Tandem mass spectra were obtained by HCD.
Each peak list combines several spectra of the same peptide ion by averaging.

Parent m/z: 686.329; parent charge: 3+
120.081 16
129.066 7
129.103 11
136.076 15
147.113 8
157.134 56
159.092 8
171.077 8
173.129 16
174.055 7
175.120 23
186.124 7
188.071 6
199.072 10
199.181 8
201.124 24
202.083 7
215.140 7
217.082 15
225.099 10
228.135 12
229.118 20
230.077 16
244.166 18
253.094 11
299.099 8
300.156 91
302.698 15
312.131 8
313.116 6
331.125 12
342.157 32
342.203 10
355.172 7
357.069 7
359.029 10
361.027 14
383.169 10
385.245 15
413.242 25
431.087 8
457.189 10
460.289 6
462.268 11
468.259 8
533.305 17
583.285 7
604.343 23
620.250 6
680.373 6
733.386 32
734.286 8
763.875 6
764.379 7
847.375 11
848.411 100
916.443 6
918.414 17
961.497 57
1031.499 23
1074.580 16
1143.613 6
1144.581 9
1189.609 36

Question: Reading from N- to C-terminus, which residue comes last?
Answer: The residue is tryptophan (W).

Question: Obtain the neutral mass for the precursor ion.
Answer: Neutral mass: 2055.965 Da; formula: (m/z − 1.00728) × 3.

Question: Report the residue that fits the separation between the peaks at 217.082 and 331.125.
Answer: The gap amounts to 114.043; the matching residue is asparagine (N) at residue mass 114.043.

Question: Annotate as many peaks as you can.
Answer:
- y2, 342.157
- y3, 457.189
- y4, 620.250
- y5, 734.286
- y6, 847.375
- y7, 918.414
- y8, 1031.499
- y9, 1144.581
- y13 2+, 763.875
- b2, 217.082
- b3, 331.125
- b2-H2O, 199.072
- b3-H2O, 313.116
- Y immonium, 136.076
- W immonium, 159.092
- y13 2+ M+1, 764.379

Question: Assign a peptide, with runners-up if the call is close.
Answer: TN[+0.9840]NSIASSHILALNYDHW
Assignment confidence: 95%
Competing matches: -

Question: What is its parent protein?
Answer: Nucleoside-specific channel-forming protein Tsx (tsx, P0A927), residues 232 to 249.

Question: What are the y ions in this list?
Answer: y2, y3, y4, y5, y6, y7, y8, y9 and y13.